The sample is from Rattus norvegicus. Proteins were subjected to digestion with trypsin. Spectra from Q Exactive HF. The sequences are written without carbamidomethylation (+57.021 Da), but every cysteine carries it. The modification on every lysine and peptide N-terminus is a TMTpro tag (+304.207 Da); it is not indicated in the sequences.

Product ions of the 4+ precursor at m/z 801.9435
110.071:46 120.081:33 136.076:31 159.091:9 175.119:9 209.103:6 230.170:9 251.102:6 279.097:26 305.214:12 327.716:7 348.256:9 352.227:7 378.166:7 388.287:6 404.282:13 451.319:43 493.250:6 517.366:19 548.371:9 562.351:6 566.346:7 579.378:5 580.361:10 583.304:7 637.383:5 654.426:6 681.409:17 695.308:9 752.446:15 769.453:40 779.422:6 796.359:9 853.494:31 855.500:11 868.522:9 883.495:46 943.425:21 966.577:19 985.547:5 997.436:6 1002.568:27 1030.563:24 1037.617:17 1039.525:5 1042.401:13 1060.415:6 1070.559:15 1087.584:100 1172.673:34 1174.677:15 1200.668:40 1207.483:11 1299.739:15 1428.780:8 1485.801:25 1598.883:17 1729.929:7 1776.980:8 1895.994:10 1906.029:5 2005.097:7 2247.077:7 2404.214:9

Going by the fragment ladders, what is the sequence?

Converting the precursor at m/z 801.9435 (4+) to neutral mass gives 3203.745 Da.

y ladder as read from the C-terminus, with water plus a proton (19.018) as the base:
y1 451.319: +432.301 = K(+304.21)
y2 580.361: +129.042 = a mass that would fit E
y3 681.409: +101.048 = T
y4 752.446: +71.037 = A
y5 853.494: +101.048 = T
y6 966.577: +113.083 = L/I
y7 1037.617: +71.040 = A
y8 1174.677: +137.060 = H
y? 1776.980: +602.303 = a gap of unknown composition
y? 1906.029: +129.049 = E
y? 2005.097: +99.068 = V
From the last y ion to the intact peptide (MH+): 1199.66 = a gap of unknown composition

b ions: N-terminus first, starting mass one proton (1.007):
b1 404.282: +403.275 = V with the terminal +304.21
b2 517.366: +113.084 = L/I
b3 654.426: +137.060 = H
b4 769.453: +115.027 = D
b5 883.495: +114.042 = N
b6 1030.563: +147.068 = F
b7 1087.584: +57.021 = G
b8 1200.668: +113.084 = L/I
b9 1299.739: +99.071 = V
b10 1428.780: +129.041 = E
b11 1485.801: +57.021 = G
b12 1598.883: +113.082 = L/I
b13 1729.929: +131.046 = M

Across the two ladders, b 1729.929 to the complement of y 1174.677: 301.15 = a gap of unknown composition

Result: VLHDNFGLVEGLM[301.15]HALTAT[129.042]K, incomplete where a mass is shown. L = Leu or Ile.

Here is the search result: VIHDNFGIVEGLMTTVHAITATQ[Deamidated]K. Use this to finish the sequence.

- TTV: calculated 301.164, observed 301.15
- Q[Deamidated]: calculated 129.043, observed 129.042
Its calculated mass is 3203.751 Da, and the precursor gives 3203.745.

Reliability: probable
Labelled peaks: b7 1087.58, b5 883.50, immonium H 110.07, y1 451.32, b4 769.45, b8 1200.67, a8 1172.67, immonium F 120.08, y5 853.49, a6 1002.57, b11 1485.80, b6 1030.56, y6 966.58, b2 517.37, y3 681.41, b12 1598.88, y7 1037.62, y8 1174.68, b9 1299.74, b7-NH3 1070.56, y4 752.45, b1 404.28, cleaved tag 305.21, a5 855.50, y2 580.36, y14 1776.98, b10 1428.78, b13 1729.93, y16 2005.10, b3^2 327.72, b3 654.43, y2-H2O 562.35, HA internal 209.10, y15 1906.03